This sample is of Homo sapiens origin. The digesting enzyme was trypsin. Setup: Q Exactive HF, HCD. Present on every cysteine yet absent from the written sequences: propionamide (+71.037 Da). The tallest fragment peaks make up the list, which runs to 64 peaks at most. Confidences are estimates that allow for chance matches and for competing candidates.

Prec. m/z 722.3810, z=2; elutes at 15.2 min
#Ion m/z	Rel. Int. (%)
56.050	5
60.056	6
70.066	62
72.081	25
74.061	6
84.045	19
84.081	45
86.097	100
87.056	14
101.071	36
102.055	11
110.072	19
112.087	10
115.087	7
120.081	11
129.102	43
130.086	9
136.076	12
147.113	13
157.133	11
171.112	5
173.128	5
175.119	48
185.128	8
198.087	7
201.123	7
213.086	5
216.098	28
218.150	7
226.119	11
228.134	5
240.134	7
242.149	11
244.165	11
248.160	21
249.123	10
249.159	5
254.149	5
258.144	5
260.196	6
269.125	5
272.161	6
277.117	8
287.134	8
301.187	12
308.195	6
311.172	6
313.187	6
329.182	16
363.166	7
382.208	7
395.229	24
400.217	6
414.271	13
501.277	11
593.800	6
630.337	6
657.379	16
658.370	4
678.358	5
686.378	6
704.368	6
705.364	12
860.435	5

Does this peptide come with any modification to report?
None.

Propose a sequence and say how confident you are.
ALQSLACGKPTQR
P(correct): 0.90
Not ruled out: nothing close

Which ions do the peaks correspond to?
86.097: imm. L/I, 70.066: imm. P, 175.119: y1, 84.081: imm. K-NH3, 101.071: imm. Q, 84.045: imm. Q-NH3, 329.182: internal LQS, 157.133: a2, 501.277: y4, 112.087: imm. R-NH3, 185.128: b2, 382.208: b4-H2O, 74.061: imm. T, 272.161: internal SLA, 311.172: internal LQS-H2O, 313.187: b3, 400.217: b4, 678.358: y12-NH3++, 254.149: internal SLA-H2O, 860.435: y7

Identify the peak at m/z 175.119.
At m/z 175.119 the ion is y1, which denotes the last residue (R), charge 1+.

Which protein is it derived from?
Cullin-3 (CUL3, Q13618), residues 630 to 642.

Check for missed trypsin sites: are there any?
No.